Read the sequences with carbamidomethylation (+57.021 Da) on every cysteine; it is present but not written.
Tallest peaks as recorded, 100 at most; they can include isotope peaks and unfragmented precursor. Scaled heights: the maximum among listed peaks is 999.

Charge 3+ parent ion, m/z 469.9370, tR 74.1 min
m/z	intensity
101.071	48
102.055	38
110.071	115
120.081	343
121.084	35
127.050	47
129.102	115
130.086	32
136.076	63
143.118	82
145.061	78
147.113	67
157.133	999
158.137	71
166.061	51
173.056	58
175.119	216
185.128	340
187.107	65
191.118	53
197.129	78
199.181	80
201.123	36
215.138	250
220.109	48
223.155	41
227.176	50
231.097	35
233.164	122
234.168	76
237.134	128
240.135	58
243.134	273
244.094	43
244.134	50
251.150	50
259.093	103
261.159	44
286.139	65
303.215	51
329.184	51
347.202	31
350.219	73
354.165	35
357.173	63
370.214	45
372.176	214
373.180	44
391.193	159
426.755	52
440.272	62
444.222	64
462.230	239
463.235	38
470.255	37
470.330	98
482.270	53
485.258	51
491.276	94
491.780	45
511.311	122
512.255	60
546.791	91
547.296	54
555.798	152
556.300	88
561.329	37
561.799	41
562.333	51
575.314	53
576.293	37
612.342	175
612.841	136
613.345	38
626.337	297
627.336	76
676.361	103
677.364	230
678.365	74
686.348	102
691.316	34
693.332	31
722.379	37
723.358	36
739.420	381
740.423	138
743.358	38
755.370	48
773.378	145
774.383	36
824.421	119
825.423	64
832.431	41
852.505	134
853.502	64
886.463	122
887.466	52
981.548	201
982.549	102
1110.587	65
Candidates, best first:
1. AIIEEILDAHKR [0.99]
PTMs: none
Precursor mass error: +0.7 ppm
Share of listed intensity explained: 56%
Backbone bonds with an ion: 10 of 11
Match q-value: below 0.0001
Identified fragments:
E immonium: 102.055
H immonium: 110.071
a2: 157.133
a2 iso1: 158.137
y1: 175.119
b2: 185.128
int. II-CO: 199.181
int. IE-CO: 215.138
int. II: 227.176
int. EE-CO: 231.097
int. IE: 243.134
int. EE: 259.093
y2: 303.215
int. IEE-H2O: 354.165
y6^2: 370.214
int. IEE: 372.176
int. IEE iso1: 373.180
y7^2: 426.755
y3: 440.272
y8-H2O^2: 482.270
int. IIEE: 485.258
y8^2: 491.276
y8^2 iso1: 491.780
y4: 511.311
y9-H2O^2: 546.791
y9-H2O^2 iso1: 547.296
y9^2: 555.798
y9^2 iso1: 556.300
y10^2: 612.342
y10^2 iso1: 612.841
y10^2 iso2: 613.345
y5: 626.337
y5 iso1: 627.336
y6: 739.420
y6 iso1: 740.423
y7: 852.505
y7 iso1: 853.502
y8: 981.548
y8 iso1: 982.549
y9: 1110.587

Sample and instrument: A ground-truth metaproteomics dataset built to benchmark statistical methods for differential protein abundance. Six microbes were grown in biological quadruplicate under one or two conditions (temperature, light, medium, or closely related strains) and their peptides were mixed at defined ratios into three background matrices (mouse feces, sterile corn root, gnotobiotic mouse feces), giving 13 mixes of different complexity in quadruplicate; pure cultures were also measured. Peptides were generated by digestion with trypsin. Tandem mass spectra were obtained on Orbitrap Exploris 480 by means of HCD fragmentation.